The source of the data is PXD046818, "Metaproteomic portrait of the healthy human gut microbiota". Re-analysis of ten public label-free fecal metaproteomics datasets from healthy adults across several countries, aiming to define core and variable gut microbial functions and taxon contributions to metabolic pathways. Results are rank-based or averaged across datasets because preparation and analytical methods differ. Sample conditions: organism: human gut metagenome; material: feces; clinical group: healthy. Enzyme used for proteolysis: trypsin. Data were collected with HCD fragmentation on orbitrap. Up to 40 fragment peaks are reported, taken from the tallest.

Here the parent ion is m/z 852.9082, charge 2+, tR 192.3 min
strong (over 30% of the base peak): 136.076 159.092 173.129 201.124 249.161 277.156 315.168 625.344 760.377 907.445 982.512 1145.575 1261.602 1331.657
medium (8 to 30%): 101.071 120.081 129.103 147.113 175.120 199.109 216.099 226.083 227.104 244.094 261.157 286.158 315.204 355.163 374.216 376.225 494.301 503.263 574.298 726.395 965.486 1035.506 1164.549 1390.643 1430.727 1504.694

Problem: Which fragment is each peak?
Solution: y1 at 175.120, y3 at 374.216, y4 at 503.263, y5 at 574.298, y6 at 760.377, y7 at 907.445, y8 at 1035.506, y9 at 1164.549, y10 at 1261.602, y11 at 1390.643, y12 at 1504.694, b2 at 201.124, b3 at 315.168, a2 at 173.129, internal EP-CO at 199.109, internal NE-CO at 216.099, internal NE-H2O at 226.083, internal EP at 227.104, internal NE at 244.094, internal PEQ at 355.163, imm(Q) at 101.071, imm(F) at 120.081, imm(W) at 159.092

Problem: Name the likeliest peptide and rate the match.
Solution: SINEPEQFWAEQAR
How sure: 0.99